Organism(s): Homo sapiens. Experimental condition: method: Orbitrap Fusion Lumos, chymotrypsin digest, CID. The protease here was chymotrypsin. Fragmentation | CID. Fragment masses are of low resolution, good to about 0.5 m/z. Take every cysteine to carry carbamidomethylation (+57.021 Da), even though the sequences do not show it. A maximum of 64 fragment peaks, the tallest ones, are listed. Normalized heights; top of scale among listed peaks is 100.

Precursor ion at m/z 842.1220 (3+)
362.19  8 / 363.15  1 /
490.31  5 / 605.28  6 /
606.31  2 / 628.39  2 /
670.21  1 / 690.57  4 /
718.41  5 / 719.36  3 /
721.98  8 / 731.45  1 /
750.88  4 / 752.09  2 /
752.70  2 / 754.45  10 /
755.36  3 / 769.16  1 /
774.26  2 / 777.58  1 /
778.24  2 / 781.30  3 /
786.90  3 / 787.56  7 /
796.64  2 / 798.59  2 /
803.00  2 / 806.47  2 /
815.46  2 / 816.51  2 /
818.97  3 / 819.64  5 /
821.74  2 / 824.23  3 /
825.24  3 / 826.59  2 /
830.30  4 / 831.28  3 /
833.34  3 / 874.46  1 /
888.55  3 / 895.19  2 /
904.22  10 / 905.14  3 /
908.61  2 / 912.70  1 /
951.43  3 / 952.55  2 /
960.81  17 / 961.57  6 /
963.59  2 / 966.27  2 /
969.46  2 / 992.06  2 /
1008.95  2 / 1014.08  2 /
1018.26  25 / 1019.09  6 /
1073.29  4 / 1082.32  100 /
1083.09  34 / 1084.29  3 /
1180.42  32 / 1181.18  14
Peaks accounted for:
y_3 +PVF	362.19
y_4 +K	490.31
y_5 +D	605.28
y_6 +L	718.41
y_8 +GL	888.55
b_13++	690.57
b_15++ +EQ	818.97
b_17++ +GL	904.22
b_18++ +L	960.81
b_20++ +DK	1082.32
b_20+++	721.98
b_21+++ +P	754.45
b_22++ +V	1180.42
b_19++ or y_18-H2O++	1018.26
y_3 13C	363.15
y_5 13C	606.31
y_6 13C	719.36
Leading candidate: SVEGVRPPMDVLVEQGLLDKPVF [99%]
PTMs: none
Chemical formula: C114H186N28O34S
Mass error: +1.4 ppm
Intensity explained: 59%
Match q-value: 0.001
Organism: Homo sapiens
Precursor neutral mass: 2523.344 Da